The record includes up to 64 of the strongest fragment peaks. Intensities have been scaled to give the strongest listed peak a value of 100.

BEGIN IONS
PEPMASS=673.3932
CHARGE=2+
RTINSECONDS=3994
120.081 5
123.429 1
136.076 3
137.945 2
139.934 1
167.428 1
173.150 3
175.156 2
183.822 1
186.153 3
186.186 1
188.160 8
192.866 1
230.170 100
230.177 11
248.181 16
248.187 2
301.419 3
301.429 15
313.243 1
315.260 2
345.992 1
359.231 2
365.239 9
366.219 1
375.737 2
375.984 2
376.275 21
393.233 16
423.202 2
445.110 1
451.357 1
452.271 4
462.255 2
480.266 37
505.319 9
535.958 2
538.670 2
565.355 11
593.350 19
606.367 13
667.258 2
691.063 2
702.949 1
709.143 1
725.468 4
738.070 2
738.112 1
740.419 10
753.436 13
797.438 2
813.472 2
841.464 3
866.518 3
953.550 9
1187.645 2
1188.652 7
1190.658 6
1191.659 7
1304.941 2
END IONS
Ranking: {"(tmt)-YSIFTEK(tmt)": "secure"}
Modifications: a TMT 6/10/11-plex tag on the N-terminus and a TMT 6/10/11-plex tag on K7
Elemental formula: C58[13C]8H102N10[15N]2O17
Intensity explained: 69%
Backbone bonds with an ion: 6 of 6
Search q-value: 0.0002
Source protein: Cysteine protease ATG4B (Atg4b, Q8BGE6)
Protein's organism: Mus musculus
Measured neutral mass: 1344.772 Da
Residues whose order the peaks leave open: none
Annotated peaks: 230.170 [tag ion]; 480.266 [b2]; 376.275 [y1]; 593.350 [b3]; 393.233 [b1]; 606.367 [y3]; 753.436 [y4]; 565.355 [a3]; 740.419 [b4]; 505.319 [y2]; 953.550 [y6]; 365.239 [a1]; 120.081 [imm F]; 452.271 [a2]; 866.518 [y5]; 841.464 [b5]; 136.076 [imm Y]; 462.255 [b2-H2O]; 813.472 [a5]

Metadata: The sample comes from Mus musculus. The sample: run type: fraction series; material: hippocampus; time: 12 months of age; extract: RIPA-insoluble fraction (8 M urea, 2% SDS); tmt mix: wild type and N40K transgenic; fraction: 25. Enzymatic digestion was performed using trypsin. Instrument and fragmentation method: Q Exactive HF, HCD.